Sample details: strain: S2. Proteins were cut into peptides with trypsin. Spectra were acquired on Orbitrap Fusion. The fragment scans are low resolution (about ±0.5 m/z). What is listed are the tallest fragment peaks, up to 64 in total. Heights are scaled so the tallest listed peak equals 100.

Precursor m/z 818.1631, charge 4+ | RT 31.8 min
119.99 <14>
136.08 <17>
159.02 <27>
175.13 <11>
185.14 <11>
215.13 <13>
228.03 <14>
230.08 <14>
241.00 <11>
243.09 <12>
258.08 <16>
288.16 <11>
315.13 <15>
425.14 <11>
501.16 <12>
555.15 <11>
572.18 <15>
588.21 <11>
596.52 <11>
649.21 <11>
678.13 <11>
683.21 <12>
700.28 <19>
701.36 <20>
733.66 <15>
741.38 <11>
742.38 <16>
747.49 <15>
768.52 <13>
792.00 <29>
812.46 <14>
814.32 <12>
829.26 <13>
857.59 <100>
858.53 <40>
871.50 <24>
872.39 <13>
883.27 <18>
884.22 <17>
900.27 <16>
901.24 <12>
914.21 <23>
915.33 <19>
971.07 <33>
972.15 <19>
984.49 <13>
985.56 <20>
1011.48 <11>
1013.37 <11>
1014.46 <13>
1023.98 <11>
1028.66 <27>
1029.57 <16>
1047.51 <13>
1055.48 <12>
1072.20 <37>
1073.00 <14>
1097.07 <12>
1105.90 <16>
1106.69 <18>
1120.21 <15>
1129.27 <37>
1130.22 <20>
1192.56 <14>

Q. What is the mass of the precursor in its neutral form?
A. The m/z less the proton mass (1.00728), all multiplied by 4, is 3268.623 Da.

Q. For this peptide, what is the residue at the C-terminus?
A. R, arginine.

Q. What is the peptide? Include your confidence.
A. WANEAQEALNSDNIMVQYHALGLLYHIR
Assignment confidence: high

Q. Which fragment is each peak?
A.
136.08	immonium Y
159.02	immonium W
175.13	y1
230.08	a2
258.08	b2
288.16	y2
425.14	y3
501.16	b4
555.15	b5-NH3
572.18	b5
588.21	y4
683.21	b6-NH3
700.28	b6
701.36	y5
742.38	y12^2
792.00	y13^2
829.26	b7
857.59	y14^2
871.50	y7
872.39	y7 13C
900.27	b8 or y23^3
914.21	y15^2
971.07	y16^2
984.49	y8
1013.37	b9
1028.66	y17^2 or y27^3
1055.48	y9
1072.20	y18^2
1129.27	y19^2
1192.56	y10

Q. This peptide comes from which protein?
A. Coatomer subunit gamma (gammaCOP, Q8I0G5, Drosophila melanogaster), residues 182 to 209; it is shared, with other genes numbering 1.

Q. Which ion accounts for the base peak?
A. m/z 857.59 is assigned as y14^2, that is, the last 14 residues (MVQYHALGLLYHIR), charge 2+.